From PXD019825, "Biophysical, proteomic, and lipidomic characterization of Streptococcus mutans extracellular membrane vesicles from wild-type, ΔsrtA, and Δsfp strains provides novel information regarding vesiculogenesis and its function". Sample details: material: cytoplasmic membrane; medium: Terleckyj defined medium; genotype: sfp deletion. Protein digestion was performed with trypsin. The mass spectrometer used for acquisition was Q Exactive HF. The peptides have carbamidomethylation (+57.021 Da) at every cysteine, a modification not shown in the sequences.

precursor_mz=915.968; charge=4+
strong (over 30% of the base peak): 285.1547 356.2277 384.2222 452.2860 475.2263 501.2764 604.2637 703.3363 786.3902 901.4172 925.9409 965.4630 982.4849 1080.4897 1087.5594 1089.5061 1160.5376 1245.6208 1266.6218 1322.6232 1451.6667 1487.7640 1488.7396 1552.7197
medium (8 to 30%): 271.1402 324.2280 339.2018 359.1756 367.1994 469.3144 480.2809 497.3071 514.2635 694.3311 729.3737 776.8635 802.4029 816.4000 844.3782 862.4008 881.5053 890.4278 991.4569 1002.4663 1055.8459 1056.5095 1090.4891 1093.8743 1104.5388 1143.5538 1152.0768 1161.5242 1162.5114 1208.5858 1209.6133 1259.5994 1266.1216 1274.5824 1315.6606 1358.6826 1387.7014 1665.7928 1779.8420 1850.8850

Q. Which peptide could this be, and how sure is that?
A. LGNVLFGDWKDIEPLLANLTENKDYVVEQDGR, 99%

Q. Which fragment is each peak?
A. internal-GNV 271.1402, b3 285.1547, internal-PLL 324.2280, a4 356.2277, b4-17 367.1994, b4 384.2222, a5 469.3144, y4 475.2263, b5-17 480.2809, b5 497.3071, y5 604.2637, y6 703.3363, y13(2+) 776.8635, y7 802.4029, y15(2+) 890.4278, y16(2+) 925.9409, y8 965.4630, y17(2+) 982.4849, y9 1080.4897, y19(2+) 1087.5594, y20-17(2+) 1143.5538, y20(2+) 1152.0768, y10 1208.5858, b11 1245.6208, y22(2+) 1266.1216, y11 1322.6232, y12 1451.6667, b13 1487.7640, y13 1552.7197, y14 1665.7928, y15 1779.8420, y16 1850.8850

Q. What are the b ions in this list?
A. b3, b4, b5, b11 and b13.